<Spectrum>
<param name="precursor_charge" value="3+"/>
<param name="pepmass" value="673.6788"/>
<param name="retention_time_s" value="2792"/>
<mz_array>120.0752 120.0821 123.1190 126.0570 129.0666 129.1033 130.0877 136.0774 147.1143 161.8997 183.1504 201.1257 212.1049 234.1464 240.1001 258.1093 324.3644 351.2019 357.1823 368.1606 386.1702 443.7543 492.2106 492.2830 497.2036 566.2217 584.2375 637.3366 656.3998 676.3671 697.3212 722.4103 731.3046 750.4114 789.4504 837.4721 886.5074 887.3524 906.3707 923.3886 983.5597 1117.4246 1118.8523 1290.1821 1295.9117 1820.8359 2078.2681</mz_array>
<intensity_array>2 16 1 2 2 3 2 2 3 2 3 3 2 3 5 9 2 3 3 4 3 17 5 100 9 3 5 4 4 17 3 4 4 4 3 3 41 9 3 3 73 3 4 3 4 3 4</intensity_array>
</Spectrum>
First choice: EQQESFSSLPPLGSQGLSK, 99%
Calculated mass: 2017.9956 Da
Precursor error: +9.4 ppm
Share of listed intensity explained: 81%
Backbone bonds with an ion: 9 of 18
From protein: Microtubule cross-linking factor 2 (MTCL2, O94964)
Residues: 741-759
Neutral mass: 2018.015 Da
Order not shown by the fragments: E1-Q2, E4-S8, G13-L17
Fragment annotation: 120.0821 immonium F | 129.1033 y1-H2O | 130.0877 y1-NH3 | 147.1143 y1 | 201.1257 int(SL) | 234.1464 y2 | 240.1001 b2-H2O | 258.1093 b2 | 368.1606 b3-H2O | 386.1702 b3 | 443.7543 y9++ | 492.2106 int(QESF) | 492.2830 y10++ | 497.2036 b4-H2O | 584.2375 b5-H2O | 676.3671 y7 | 731.3046 b6-H2O | 789.4504 y8 | 886.5074 y9 | 923.3886 b8 | 983.5597 y10

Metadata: The origin of the sample is Homo sapiens. Proteins were digested with trypsin. Fragmentation was carried out by HCD.